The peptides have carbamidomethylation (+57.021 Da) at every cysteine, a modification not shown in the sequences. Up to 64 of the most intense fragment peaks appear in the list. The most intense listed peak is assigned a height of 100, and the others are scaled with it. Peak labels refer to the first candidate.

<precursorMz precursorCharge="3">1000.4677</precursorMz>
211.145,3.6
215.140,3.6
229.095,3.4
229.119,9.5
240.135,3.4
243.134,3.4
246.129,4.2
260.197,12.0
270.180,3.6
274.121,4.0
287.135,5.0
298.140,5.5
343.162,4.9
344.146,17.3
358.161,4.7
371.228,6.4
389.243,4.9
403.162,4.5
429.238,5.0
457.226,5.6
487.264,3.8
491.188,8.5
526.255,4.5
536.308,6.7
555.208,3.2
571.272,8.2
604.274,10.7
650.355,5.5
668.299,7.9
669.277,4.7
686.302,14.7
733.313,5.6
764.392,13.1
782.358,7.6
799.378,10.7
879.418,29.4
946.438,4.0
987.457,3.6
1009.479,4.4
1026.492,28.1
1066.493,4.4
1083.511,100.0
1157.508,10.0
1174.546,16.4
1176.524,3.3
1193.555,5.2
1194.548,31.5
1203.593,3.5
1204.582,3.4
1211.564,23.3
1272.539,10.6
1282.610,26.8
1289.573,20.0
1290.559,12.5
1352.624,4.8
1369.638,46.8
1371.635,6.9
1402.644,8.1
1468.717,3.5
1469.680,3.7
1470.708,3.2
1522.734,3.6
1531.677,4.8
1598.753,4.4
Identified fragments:
mz,ion
1083.51,y9
1369.64,y12
1194.55,y10-NH3
879.42,y7
1026.49,y8
1282.61,y11
1211.56,y10
1289.57,b11
344.15,b3
1174.55,b10
686.30,b6
764.39,y6
260.20,y2
799.38,b7
1272.54,b11-NH3
1157.51,b10-NH3
229.12,b2
491.19,int. NNFD
571.27,b5
1402.64,b12
668.30,b6-H2O
782.36,b7-NH3
536.31,y4
371.23,y3-H2O
457.23,b4
650.36,y5
1193.56,y10-H2O
429.24,a4
287.14,int. SAQ
389.24,y3
343.16,int. DLN
1352.62,y12-NH3
1531.68,b13
358.16,int. DIE
669.28,b6-NH3
1009.48,y8-NH3
1066.49,y9-NH3
215.14,int. IE-CO
1468.72,y13
229.10,int. NN
243.13,int. IE
Candidate: LDDLNDINNFDIEVSAQGFDNNFEIK (prob. 0.99)
Elemental formula: C131H195N33O48 | Mass error: -0.7 ppm | Share of listed intensity explained: 84% | Bond coverage: 21 of 25 | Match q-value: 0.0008 | From protein: Inter-alpha-trypsin inhibitor heavy chain H3 (itih3a.1, A0A8M1N625) | Position in protein: 479-504 | Species: Danio rerio

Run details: The biological source of the sample is Danio rerio. Recorded for this sample: material: regenerating mandible tissue. The digesting enzyme was trypsin. The peptides were measured on Q Exactive HF. Peaks come from MaxQuant's processed lists, in which most multiply charged fragments are given as 1+.